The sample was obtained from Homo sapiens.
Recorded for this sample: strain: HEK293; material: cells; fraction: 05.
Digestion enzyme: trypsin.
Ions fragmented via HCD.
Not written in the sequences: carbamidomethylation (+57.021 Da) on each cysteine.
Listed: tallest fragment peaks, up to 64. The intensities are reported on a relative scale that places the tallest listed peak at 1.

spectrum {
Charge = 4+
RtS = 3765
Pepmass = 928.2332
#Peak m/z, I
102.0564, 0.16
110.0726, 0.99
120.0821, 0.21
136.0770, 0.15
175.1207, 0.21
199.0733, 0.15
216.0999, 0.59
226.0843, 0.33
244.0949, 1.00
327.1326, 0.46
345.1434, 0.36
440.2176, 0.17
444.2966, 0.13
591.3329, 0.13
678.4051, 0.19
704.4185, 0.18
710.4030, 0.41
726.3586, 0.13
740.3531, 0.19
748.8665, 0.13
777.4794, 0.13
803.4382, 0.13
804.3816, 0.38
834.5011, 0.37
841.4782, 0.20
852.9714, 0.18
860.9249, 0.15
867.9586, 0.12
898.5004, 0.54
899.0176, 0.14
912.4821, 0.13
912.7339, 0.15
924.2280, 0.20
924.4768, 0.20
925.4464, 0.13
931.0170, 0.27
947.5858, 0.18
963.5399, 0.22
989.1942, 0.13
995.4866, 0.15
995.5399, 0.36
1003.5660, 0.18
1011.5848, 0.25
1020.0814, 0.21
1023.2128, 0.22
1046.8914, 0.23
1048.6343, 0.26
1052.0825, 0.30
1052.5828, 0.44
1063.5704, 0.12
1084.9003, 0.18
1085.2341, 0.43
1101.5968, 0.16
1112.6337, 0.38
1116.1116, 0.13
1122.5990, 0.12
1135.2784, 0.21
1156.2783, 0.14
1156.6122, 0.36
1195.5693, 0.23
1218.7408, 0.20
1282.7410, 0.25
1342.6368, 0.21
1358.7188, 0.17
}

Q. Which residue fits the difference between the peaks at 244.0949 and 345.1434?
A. Gap: 101.0485 | Match: threonine (T) | Residue mass: 101.0477

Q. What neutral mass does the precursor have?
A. 3708.904 Da, found by subtracting 1.00728 from the m/z and multiplying the difference by 4.

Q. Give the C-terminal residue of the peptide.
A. Arginine, i.e. R.

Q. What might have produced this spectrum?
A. NETLDATHLAEFHQIEGVVADHGLTLGHLM(ox)GVLR, 0.99

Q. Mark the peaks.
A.
imm(E)	102.0564
imm(H)	110.0726
imm(F)	120.0821
y1	175.1207
a2	216.0999
b2-H2O	226.0843
b2	244.0949
b3-H2O	327.1326
b3	345.1434
b4-H2O	440.2176
y4	444.2966
y5	591.3329
y13-CH4SO^2	678.4051
y6	704.4185
y13^2	710.4030
b13^2	740.3531
y7-CH4SO	777.4794
y15^2	803.4382
b14^2	804.3816
y8-CH4SO	834.5011
y7	841.4782
y16^2	852.9714
b15^2	860.9249
y8	898.5004
y18-CH4SO^2	899.0176
b16^2	925.4464
y18^2	931.0170
y9-CH4SO	947.5858
y19-CH4SO^2	963.5399
y27^3	989.1942
b9	995.4866
y19^2	995.5399
y9	1011.5848
y20-CH4SO^2	1020.0814
y10-CH4SO	1048.6343
y20^2	1052.0825
y20^2 isotope	1052.5828
y30^3	1084.9003
y30^3 isotope	1085.2341
y10	1112.6337
y21^2	1116.1116
y31^3	1122.5990
y32^3	1156.2783
y32^3 isotope	1156.6122
b11	1195.5693
y12-CH4SO	1218.7408
y12	1282.7410
b12	1342.6368